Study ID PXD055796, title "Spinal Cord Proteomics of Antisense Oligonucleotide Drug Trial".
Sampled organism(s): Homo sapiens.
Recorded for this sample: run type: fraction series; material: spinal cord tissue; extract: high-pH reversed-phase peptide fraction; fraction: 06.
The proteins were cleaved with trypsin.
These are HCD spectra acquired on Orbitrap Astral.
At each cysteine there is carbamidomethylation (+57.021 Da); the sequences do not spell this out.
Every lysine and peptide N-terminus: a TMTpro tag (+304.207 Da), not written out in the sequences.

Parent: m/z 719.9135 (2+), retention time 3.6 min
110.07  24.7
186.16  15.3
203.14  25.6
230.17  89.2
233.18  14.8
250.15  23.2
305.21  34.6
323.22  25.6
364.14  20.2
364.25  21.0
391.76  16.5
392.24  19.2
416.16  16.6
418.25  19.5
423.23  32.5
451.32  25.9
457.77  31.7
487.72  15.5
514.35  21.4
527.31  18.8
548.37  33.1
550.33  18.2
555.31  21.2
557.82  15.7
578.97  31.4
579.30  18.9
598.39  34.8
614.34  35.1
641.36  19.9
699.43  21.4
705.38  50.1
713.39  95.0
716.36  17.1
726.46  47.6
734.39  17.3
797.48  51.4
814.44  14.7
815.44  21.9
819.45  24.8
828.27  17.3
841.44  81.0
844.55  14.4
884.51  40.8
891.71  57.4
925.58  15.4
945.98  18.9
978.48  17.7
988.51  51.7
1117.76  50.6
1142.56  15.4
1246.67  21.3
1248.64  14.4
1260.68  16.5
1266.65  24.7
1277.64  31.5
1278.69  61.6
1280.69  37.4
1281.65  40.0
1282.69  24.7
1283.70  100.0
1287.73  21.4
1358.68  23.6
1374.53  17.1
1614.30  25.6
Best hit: SYSAQFK [99%]
Formula: C54[13C]14H105N11[15N]4O18 | Precursor mass error: +0.8 ppm | Source protein: Microtubule-associated protein 6 (MAP6, Q96JE9) | Residues: 335-341 | Taxon: Homo sapiens | Peptide ends: one end was not made by the enzyme | Residues the ladder does not order: none
Ion assignments:
713.39,b4
841.44,b5
988.51,b6
797.48,y4
726.46,y3
884.51,y5
614.34,a3
598.39,y2
305.21,tag ion
451.32,y1
555.31,b2
364.25,a1
392.24,b1
527.31,a2